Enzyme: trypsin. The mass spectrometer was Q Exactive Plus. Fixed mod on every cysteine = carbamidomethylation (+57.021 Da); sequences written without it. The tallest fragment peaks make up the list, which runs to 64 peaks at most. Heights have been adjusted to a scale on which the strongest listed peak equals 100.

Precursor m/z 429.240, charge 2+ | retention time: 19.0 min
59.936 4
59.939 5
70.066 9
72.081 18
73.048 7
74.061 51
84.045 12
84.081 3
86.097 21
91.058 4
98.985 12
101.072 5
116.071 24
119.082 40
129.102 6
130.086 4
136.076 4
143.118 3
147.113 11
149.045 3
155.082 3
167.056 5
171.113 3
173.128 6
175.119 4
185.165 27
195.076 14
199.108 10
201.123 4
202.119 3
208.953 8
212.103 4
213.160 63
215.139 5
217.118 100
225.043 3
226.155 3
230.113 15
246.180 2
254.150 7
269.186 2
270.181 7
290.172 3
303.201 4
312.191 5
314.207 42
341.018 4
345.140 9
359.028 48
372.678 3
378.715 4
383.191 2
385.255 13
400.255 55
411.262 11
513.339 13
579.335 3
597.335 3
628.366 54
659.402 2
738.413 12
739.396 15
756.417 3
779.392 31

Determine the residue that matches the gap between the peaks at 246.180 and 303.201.
gap=57.021; residue=glycine (G); residue mass=57.021

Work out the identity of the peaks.
147.113 y_1 | 246.180 y_2 | 303.201 y_3 | 400.255 y_4 | 513.339 y_5 | 628.366 y_6 | 756.417 y_7 | 378.715 y_7^2 | 230.113 b_2 | 345.140 b_3 | 129.102 y_1-18 | 130.086 y_1-17 | 738.413 y_7-18 | 739.396 y_7-17 | 212.103 b_2-18 | 74.061 a_1 | 202.119 a_2 | 254.150 PGV internal | 383.191 DLPG internal | 70.066 imm. P | 72.081 imm. V | 84.045 imm. Q-17 | 84.081 imm. K-17 | 86.097 imm. L/I | 101.072 imm. Q

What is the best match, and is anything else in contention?
#1 TQDLPGVK (0.99)

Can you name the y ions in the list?
y1, y2, y3, y4, y5, y6 and y7.

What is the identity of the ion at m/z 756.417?
That peak, m/z 756.417, is y_7: the last 7 residues (QDLPGVK), charge 1+.